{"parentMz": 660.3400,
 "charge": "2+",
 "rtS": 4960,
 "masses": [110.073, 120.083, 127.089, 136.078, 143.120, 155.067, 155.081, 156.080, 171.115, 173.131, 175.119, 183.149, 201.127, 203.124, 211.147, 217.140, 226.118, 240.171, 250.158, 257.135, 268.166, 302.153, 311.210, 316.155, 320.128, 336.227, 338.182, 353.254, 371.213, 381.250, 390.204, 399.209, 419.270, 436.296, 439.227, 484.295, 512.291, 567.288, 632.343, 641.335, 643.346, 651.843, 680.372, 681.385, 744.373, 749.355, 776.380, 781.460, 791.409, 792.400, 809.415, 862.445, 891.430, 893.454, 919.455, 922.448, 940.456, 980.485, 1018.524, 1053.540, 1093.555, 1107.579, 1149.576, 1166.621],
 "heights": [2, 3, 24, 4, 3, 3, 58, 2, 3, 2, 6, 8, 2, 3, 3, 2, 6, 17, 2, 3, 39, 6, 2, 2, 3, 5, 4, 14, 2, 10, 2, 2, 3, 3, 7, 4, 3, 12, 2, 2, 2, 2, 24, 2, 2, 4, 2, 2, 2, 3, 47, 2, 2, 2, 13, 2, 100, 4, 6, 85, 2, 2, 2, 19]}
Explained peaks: {"a2": 143.120, "b2": 171.115, "b3": 302.153, "y3": 390.204, "prec-NH3²⁺": 651.843, "y6": 749.355, "y7": 862.445, "y8": 919.455, "y9": 1018.524, "y10": 1149.576}
Best match: GLMVGIEMVQDK, 90%
PTMs: none
Molecular formula: C56H98N14O18S2
Theoretical neutral mass: 1318.6625 Da
Explained intensity: 7%
Bond coverage: 6 of 11
Protein match: Alanine--glyoxylate aminotransferase 2, mitochondrial (Agxt2, Q64565)
Residues: 433-444
Organism: Rattus norvegicus
Order taken from the database: G1-L2, E7-V9, Q10-K12

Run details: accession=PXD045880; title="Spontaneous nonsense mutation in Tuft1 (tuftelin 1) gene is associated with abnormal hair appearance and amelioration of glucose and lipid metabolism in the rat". This sample is of Rattus norvegicus origin. Recorded for this sample: strain: BXH6 recombinant inbred; material: liver; genotype: Tuft1 nonsense mutant. Proteolysis: trypsin. Which instrument and fragmentation? Orbitrap Exploris 480 and HCD.